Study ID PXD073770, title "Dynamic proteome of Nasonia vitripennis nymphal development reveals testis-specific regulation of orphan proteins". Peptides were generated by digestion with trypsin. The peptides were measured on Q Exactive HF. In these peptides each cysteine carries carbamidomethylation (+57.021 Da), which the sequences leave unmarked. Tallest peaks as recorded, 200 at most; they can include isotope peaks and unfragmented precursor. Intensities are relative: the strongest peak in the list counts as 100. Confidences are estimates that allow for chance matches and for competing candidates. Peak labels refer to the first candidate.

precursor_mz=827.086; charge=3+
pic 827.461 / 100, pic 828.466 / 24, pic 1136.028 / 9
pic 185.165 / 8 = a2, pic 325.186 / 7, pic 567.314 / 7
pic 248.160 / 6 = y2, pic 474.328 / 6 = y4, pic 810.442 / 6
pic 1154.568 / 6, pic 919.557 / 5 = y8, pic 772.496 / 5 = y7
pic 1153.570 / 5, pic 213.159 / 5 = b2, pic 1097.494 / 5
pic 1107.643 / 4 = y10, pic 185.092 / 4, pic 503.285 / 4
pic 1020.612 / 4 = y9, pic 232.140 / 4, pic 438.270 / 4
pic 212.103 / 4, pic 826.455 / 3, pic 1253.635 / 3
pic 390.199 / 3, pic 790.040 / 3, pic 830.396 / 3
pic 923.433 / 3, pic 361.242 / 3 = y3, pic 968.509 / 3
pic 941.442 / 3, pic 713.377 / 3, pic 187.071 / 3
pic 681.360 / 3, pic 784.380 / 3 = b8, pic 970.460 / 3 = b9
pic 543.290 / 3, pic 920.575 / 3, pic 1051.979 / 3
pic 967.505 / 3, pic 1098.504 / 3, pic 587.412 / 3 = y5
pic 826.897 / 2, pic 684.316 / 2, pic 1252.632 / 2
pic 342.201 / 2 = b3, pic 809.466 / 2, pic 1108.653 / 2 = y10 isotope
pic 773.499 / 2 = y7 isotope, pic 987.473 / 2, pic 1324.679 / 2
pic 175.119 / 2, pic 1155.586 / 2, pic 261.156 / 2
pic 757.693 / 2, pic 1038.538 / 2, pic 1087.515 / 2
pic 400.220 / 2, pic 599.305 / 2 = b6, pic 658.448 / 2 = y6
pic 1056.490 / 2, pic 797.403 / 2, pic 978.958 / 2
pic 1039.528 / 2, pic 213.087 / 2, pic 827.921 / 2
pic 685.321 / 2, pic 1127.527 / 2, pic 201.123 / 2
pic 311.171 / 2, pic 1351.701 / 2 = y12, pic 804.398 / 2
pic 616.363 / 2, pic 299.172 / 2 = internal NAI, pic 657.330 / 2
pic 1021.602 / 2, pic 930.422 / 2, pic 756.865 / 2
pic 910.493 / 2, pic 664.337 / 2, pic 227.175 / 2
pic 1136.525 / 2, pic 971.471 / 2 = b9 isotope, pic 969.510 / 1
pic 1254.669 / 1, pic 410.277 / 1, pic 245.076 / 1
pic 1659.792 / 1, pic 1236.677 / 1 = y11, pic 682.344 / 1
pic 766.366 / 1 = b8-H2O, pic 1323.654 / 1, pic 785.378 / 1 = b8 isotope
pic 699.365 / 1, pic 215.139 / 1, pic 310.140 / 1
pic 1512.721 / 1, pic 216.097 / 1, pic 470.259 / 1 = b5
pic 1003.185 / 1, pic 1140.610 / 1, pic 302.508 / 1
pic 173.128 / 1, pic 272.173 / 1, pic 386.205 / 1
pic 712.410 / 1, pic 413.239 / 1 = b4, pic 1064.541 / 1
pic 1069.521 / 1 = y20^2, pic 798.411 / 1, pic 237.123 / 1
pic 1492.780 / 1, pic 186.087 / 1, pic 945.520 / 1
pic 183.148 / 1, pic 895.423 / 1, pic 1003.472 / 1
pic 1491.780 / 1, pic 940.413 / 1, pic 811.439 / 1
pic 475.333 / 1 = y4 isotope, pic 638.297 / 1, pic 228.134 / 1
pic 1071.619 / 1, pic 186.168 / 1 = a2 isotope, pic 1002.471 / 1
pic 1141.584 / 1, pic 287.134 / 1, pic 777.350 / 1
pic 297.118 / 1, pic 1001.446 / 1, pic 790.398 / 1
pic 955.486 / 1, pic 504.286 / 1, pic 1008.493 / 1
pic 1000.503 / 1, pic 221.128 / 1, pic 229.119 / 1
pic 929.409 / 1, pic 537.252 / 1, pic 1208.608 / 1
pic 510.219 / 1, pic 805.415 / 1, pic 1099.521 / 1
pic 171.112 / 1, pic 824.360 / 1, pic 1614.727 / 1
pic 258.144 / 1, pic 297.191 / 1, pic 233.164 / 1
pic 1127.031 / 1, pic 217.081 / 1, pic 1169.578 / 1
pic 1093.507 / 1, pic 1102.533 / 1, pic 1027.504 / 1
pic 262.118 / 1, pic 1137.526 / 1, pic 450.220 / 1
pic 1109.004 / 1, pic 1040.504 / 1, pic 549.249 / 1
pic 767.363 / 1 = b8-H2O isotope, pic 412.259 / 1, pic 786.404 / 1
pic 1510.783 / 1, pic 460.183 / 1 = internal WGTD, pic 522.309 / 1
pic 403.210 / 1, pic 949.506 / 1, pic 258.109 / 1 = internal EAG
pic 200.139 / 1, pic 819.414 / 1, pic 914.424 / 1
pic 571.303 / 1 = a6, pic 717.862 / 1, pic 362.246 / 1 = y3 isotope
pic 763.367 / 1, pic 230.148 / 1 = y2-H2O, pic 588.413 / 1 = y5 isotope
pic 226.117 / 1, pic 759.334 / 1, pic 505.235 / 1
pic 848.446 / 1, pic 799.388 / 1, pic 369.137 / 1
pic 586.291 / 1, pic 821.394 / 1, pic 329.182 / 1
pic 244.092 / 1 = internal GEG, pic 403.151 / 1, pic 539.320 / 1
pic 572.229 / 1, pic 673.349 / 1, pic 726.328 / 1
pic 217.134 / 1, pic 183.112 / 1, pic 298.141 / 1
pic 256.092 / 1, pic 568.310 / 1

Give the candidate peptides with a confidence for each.
1. LVEAGEGQWGTDESTFNAILITK (prob. 99%)
Probably co-isolated: ISQAVDAGIIFSTDSK/2 at m/z 826.43, with b2 201.12, b3 329.18, b4 400.22, y4 450.22, y5 537.25, y6 684.32, y7 797.40, y9 967.51, y10 1038.54, y11 1153.57, y12 1252.63